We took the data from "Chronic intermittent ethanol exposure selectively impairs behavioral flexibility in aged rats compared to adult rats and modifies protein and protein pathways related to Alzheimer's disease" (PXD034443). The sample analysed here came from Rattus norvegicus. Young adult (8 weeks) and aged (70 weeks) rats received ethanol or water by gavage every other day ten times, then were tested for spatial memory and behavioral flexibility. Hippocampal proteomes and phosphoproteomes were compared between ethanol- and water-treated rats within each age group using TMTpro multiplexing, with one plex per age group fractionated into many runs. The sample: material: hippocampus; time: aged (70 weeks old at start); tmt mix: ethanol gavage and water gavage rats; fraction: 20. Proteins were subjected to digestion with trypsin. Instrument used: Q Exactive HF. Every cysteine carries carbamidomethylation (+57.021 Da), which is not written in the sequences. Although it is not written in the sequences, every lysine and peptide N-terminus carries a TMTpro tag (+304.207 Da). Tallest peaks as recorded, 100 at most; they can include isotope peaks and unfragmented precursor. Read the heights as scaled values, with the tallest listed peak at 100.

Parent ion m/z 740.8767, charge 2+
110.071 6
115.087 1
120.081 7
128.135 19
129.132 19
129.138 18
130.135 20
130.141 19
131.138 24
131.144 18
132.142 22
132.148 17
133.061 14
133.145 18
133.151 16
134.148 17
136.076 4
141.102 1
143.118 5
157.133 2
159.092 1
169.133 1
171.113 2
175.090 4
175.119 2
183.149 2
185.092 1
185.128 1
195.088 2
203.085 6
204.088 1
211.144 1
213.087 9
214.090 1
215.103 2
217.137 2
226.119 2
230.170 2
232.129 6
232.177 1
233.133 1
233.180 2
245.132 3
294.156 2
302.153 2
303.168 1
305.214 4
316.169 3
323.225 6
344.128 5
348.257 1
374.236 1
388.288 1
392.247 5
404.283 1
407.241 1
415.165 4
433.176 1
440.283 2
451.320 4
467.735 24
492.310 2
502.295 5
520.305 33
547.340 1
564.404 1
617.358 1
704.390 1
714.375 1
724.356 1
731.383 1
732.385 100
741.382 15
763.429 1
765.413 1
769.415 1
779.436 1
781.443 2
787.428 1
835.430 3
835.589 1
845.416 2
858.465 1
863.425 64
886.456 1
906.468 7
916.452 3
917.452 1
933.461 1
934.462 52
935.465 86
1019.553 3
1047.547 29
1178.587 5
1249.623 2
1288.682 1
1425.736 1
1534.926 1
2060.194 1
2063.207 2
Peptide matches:
1. SQPDMAIMAVN, 99%
Elemental formula: C56[13C]7H106N14[15N]2O20S2
Precursor mass error: +0.1 ppm
Intensity explained: 74%
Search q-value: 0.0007
Precursor neutral mass: 1479.739 Da
Order taken from the database: V10-N11
Peak identities: 128.135 is tag reporter, 129.132 is tag reporter, 129.138 is tag reporter, 130.135 is tag reporter, 130.141 is tag reporter, 131.138 is tag reporter, 131.144 is tag reporter, 132.142 is tag reporter, 132.148 is tag reporter, 133.145 is tag reporter, 133.151 is tag reporter, 134.148 is tag reporter, 143.118 is AV-CO internal, 157.133 is AI-CO internal, 171.113 is AV internal, 175.090 is MA-CO internal, 185.092 is PD-CO internal, 185.128 is AI internal, 203.085 is MA internal, 204.088 is MA internal isotope, 213.087 is PD internal, 214.090 is PD internal isotope, 215.103 is y2-NH3, 217.137 is IM-CO internal, 226.119 is QP internal, 232.129 is y2, 233.133 is y2 isotope, 245.132 is IM internal, 302.153 is MAV internal, 303.168 is y3, 305.214 is intact tag, 316.169 is MAI internal, 344.128 is PDM internal, 392.247 is b1, 415.165 is PDMA internal, 492.310 is a2, 502.295 is b2-H2O, 520.305 is b2, 617.358 is b3, 704.390 is a4, 714.375 is b4-H2O, 732.385 is b4, 835.430 is a5, 845.416 is b5-H2O, 863.425 is b5, 906.468 is a6, 916.452 is b6-H2O, 917.452 is b6-H2O isotope, 934.462 is b6, 1019.553 is a7, 1047.547 is b7, 1178.587 is b8, 1249.623 is b9